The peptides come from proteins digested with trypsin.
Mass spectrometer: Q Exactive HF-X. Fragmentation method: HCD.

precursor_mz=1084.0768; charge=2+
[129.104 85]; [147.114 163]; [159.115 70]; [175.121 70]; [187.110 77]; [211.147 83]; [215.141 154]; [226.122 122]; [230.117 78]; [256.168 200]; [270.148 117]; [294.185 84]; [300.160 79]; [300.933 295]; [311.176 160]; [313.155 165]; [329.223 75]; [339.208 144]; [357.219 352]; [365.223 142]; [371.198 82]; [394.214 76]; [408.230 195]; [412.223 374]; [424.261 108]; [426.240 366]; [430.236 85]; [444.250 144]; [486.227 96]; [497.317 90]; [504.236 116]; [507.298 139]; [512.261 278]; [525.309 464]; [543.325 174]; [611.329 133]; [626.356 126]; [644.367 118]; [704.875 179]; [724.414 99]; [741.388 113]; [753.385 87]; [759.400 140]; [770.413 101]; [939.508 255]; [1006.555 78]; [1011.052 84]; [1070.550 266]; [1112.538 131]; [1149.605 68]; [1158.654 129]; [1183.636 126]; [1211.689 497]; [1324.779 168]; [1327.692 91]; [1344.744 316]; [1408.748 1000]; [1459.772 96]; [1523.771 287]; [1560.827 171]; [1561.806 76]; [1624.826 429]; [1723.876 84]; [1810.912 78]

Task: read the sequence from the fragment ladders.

Taking the precursor at m/z 1084.0768 with its charge of 2+, we get a neutral mass of 2166.139 Da.

y ions, from the C-terminus, starting at water plus a proton (19.018):
y1 147.114: +128.096 = K
y2 294.185: +147.071 = F
y3 365.223: +71.038 = A
y4 512.261: +147.038 = M(+15.99)
y5 611.329: +99.068 = V
y6 724.414: +113.085 = L/I
y8 939.508: +215.094 = a gap that may be N + T, or Q + S (this step gives no order)
y9 1070.550: +131.042 = M
y10 1183.636: +113.086 = L/I
y12 1408.748: +225.112 = a gap that may be P + Q (this step gives no order)
y13 1523.771: +115.023 = D
y14 1624.826: +101.055 = T
How far from the last y ion to MH+? 542.32 = a gap, left open

b series read N-terminus first; origin at a proton (1.007):
b ion 256.168: +255.161 = a gap that may be R + V (this step gives no order)
b ion 357.219: +101.051 = T
b ion 444.250: +87.031 = S
b ion 543.325: +99.075 = V
b ion 644.367: +101.042 = T
b ion 759.400: +115.033 = D

Putting the steps together: <gap 255.161>TSVTD<gap 225.112>LM<gap 215.094>LVM(+15.99)AFK. This is not a full sequence. Read L as L or I.

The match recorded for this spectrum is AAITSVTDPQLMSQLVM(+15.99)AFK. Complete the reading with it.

255.161: AAI, 255.158 by calculation
225.112: PQ, 225.111 by calculation
215.094: SQ, 215.091 by calculation
The whole peptide comes to 2166.106 Da, against 2166.139 measured.

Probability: 0.99
Matched peaks:
  147.11 y(1)
  294.19 y(2)
  365.22 y(3)
  512.26 y(4)
  611.33 y(5)
  724.41 y(6)
  939.51 y(8)
  1070.55 y(9)
  1183.64 y(10)
  1408.75 y(12)
  704.88 y(12)++
  1523.77 y(13)
  1624.83 y(14)
  256.17 b(3)
  357.22 b(4)
  444.25 b(5)
  543.33 b(6)
  644.37 b(7)
  759.40 b(8)
  129.10 y(1)-H2O
  1006.56 y(9)-CH4SO
  1344.74 y(12)-CH4SO
  1459.77 y(13)-CH4SO
  753.39 y(13)-H2O++
  1560.83 y(14)-CH4SO
  339.21 b(4)-H2O
  426.24 b(5)-H2O
  525.31 b(6)-H2O
  626.36 b(7)-H2O
  741.39 b(8)-H2O
  329.22 a(4)
  159.12 internal SV-CO
  187.11 internal SV
  215.14 internal IT
  226.12 internal PQ